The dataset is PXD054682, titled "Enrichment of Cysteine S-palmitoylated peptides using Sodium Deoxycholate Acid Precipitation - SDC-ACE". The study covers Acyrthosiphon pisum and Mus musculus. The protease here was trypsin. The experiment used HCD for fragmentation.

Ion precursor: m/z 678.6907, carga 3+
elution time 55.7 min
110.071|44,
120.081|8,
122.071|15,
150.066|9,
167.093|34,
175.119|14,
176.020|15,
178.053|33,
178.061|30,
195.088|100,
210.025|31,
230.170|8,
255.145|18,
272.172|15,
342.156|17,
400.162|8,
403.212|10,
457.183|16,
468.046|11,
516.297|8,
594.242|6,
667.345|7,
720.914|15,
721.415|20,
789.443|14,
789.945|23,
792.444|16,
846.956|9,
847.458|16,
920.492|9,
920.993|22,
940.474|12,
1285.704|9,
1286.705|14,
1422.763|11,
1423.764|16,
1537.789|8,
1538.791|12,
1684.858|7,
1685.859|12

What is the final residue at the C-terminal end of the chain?
The residue is arginine (R).

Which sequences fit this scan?
* GHFDHSK[TMTpro]ELYIMPR (0.99)

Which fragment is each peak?
  175.119 y1 +R
  272.172 y2 +P
  403.212 y3 +M
  516.297 y4 +I
  792.444 y6 +LY
  720.914 y9 2+ +SK[TMTpro]E
  789.443 y10 2+ +H
  846.956 y11 2+ +D
  920.492 y12 2+ +F
  195.088 b2 +GH
  342.156 b3 +F
  457.183 b4 +D
  594.242 b5 +H
  255.145 y2-NH3
  167.093 a2
  400.162 int. HFD
  110.071 immonium H
  120.081 immonium F
  721.415 y9 2+ iso1
  789.945 y10 2+ iso1
  847.458 y11 2+ iso1

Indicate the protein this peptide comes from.
Surfeit locus protein 1 (Surf1, P09925, Mus musculus), residues 131 to 144.

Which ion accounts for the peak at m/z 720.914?
It is y9 2+ at m/z 720.914: the last 9 residues (SKELYIMPR), charge 2+.